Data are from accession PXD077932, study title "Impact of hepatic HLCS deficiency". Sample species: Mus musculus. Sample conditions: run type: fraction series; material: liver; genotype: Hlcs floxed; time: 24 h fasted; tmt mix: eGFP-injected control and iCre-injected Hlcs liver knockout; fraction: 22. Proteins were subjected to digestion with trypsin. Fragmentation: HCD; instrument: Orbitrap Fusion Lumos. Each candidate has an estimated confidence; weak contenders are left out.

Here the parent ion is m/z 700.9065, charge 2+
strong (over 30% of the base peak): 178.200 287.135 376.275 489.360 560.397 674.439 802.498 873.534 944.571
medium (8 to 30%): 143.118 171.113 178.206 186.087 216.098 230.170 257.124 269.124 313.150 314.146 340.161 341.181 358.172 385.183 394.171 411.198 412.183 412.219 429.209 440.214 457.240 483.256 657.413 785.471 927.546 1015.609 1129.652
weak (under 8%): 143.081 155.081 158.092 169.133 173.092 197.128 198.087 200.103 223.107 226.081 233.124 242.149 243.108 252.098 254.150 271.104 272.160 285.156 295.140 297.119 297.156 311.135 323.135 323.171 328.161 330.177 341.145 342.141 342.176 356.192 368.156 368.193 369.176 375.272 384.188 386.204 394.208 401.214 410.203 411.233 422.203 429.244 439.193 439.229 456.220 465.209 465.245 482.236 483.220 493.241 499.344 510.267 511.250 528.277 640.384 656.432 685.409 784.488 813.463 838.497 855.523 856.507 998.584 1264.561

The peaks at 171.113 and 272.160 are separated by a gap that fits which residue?
The peaks are 101.047 apart, matching threonine (T) with residue mass 101.048.

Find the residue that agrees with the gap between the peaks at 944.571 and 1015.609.
The spacing of 71.038 matches alanine (A), whose residue mass is 71.037.

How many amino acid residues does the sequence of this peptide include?
Number of residues: 12.

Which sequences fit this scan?
VATNAAAQNAIK(tmt) [almost certain]

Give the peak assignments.
y(1)+ (376.275), y(2)+ (489.360), y(3)+ (560.397), y(4)+ (674.439), y(5)+ (802.498), y(6)+ (873.534), y(7)+ (944.571), y(8)+ (1015.609), y(9)+ (1129.652), b(2)+ (171.113), b(3)+ (272.160), b(4)+ (386.204), b(5)+ (457.240), b(6)+ (528.277), y(4)-H2O+ (656.432), y(4)-NH3+ (657.413), y(5)-NH3+ (785.471), y(6)-NH3+ (856.507), y(7)-NH3+ (927.546), y(8)-NH3+ (998.584), b(3)-H2O+ (254.150), b(4)-H2O+ (368.193), b(4)-NH3+ (369.176), b(5)-H2O+ (439.229), b(5)-NH3+ (440.214), b(6)-H2O+ (510.267), b(6)-NH3+ (511.250), a(2)+ (143.118), a(5)+ (429.244), int AA (143.081), int AT-H2O (155.081), int NA-CO (158.092), int AT (173.092), int NA (186.087), int TN-H2O (198.087), int AQ (200.103), int TN (216.098), int QN (243.108), int NAA (257.124), int ATN-H2O (269.124), int ATN (287.135), int AQN (314.146), int NAAA (328.161), int AAAQ (342.176), int ATNA (358.172), int AAQN (385.183), whole tag (230.170)